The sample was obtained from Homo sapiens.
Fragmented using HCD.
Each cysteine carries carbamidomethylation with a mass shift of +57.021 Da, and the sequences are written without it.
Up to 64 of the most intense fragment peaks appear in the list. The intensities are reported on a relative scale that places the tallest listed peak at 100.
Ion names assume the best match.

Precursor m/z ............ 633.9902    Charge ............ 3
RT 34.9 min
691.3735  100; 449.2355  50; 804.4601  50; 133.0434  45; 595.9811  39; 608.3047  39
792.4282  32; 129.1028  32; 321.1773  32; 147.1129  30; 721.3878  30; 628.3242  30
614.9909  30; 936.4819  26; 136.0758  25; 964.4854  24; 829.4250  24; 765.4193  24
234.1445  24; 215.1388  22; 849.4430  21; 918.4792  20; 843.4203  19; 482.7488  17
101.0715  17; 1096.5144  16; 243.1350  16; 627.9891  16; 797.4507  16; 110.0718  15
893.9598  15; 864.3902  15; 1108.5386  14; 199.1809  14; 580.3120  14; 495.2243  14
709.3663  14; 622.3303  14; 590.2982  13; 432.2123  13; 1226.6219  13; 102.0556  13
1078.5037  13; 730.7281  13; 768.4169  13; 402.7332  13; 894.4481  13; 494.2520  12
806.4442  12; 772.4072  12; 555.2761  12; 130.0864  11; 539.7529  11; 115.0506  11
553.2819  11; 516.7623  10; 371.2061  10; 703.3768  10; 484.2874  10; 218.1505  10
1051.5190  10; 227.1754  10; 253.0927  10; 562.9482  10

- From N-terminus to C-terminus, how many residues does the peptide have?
  17 residues.

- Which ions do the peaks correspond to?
  y6	691.3735
y7 +L	804.4601
y7(2+)	402.7332
y8 +C	964.4854
y8(2+)	482.7488
y9 +S	1051.5190
y10 +G	1108.5386
y11(2+) +A	590.2982
y13(2+) +LL	703.3768
y15(2+) +DH	829.4250
y15(3+)	553.2819
b2 +LE	243.1350
b4 +DH	495.2243
b5 +L	608.3047
b6 +L	721.3878
b7 +A	792.4282
b8 +G	849.4430
b9 +S	936.4819
b10 +C	1096.5144
y1-H2O	115.0506
b9-H2O	918.4792
b10-H2O	1078.5037
b10-H2O(2+)	539.7529
a2	215.1388
a5	580.3120
prec-H2O(3+)	627.9891
prec-NH3(3+)	628.3242
int(LL-CO)	199.1809
int(LL)	227.1754
int(DH)	253.0927
Q immonium	101.0715
E immonium	102.0556
H immonium	110.0718
C(cam) immonium	133.0434

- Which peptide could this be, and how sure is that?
  LEDHLLAGSCLKQSSKN, firm